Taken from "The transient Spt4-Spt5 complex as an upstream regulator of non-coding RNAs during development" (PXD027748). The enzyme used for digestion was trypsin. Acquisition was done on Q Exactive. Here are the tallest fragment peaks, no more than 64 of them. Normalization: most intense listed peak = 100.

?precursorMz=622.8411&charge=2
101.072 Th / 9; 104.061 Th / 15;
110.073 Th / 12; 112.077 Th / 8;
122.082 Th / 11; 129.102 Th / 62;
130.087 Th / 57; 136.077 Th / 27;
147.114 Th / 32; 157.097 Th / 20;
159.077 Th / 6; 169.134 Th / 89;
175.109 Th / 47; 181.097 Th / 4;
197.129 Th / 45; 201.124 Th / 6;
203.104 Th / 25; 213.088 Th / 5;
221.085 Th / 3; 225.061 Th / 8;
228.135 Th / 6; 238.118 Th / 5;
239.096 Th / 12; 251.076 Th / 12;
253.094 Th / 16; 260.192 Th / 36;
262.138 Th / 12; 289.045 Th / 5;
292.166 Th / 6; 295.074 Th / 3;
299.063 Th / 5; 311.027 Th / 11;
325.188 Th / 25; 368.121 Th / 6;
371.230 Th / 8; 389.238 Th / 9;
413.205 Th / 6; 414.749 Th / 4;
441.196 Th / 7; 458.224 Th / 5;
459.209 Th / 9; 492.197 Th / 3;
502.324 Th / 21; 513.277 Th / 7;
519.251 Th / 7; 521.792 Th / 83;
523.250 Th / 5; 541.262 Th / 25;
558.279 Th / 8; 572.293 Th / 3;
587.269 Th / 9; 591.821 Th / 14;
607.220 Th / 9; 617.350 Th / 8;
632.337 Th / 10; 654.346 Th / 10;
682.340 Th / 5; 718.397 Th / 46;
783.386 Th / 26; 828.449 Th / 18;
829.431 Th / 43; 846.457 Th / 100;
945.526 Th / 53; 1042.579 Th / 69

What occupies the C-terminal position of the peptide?
Lysine, written K.

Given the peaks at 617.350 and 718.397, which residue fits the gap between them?
The observed gap, 101.047, agrees with the residue mass of threonine (T), 101.048.

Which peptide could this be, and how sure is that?
  TTPVQTDIEIK [very strong, 99%]

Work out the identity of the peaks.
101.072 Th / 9 imm. Q; 104.061 Th / 15 unassigned;
110.073 Th / 12 unassigned; 112.077 Th / 8 unassigned;
122.082 Th / 11 unassigned; 129.102 Th / 62 y1-H2O;
130.087 Th / 57 y1-NH3; 136.077 Th / 27 unassigned;
147.114 Th / 32 y1; 157.097 Th / 20 unassigned;
159.077 Th / 6 unassigned; 169.134 Th / 89 int(PV-CO);
175.109 Th / 47 a2; 181.097 Th / 4 unassigned;
197.129 Th / 45 int(PV); 201.124 Th / 6 unassigned;
203.104 Th / 25 b2; 213.088 Th / 5 unassigned;
221.085 Th / 3 unassigned; 225.061 Th / 8 unassigned;
228.135 Th / 6 int(VQ); 238.118 Th / 5 unassigned;
239.096 Th / 12 unassigned; 251.076 Th / 12 unassigned;
253.094 Th / 16 unassigned; 260.192 Th / 36 unassigned;
262.138 Th / 12 unassigned; 289.045 Th / 5 unassigned;
292.166 Th / 6 unassigned; 295.074 Th / 3 unassigned;
299.063 Th / 5 unassigned; 311.027 Th / 11 unassigned;
325.188 Th / 25 int(PVQ); 368.121 Th / 6 unassigned;
371.230 Th / 8 y3-H2O; 389.238 Th / 9 y3;
413.205 Th / 6 unassigned; 414.749 Th / 4 unassigned;
441.196 Th / 7 unassigned; 458.224 Th / 5 int(QTDI);
459.209 Th / 9 int(TDIE); 492.197 Th / 3 unassigned;
502.324 Th / 21 y4; 513.277 Th / 7 y9-NH3++;
519.251 Th / 7 unassigned; 521.792 Th / 83 y9++;
523.250 Th / 5 unassigned; 541.262 Th / 25 int(PVQTD);
558.279 Th / 8 unassigned; 572.293 Th / 3 unassigned;
587.269 Th / 9 unassigned; 591.821 Th / 14 unassigned;
607.220 Th / 9 unassigned; 617.350 Th / 8 y5;
632.337 Th / 10 unassigned; 654.346 Th / 10 int(PVQTDI);
682.340 Th / 5 unassigned; 718.397 Th / 46 y6;
783.386 Th / 26 unassigned; 828.449 Th / 18 y7-H2O;
829.431 Th / 43 y7-NH3; 846.457 Th / 100 y7;
945.526 Th / 53 y8; 1042.579 Th / 69 y9

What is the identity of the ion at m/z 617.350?
Peak m/z 617.350 -> y5: the last 5 residues (DIEIK), charge 1+.

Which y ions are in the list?
y1, y3, y4, y5, y6, y7, y8 and y9.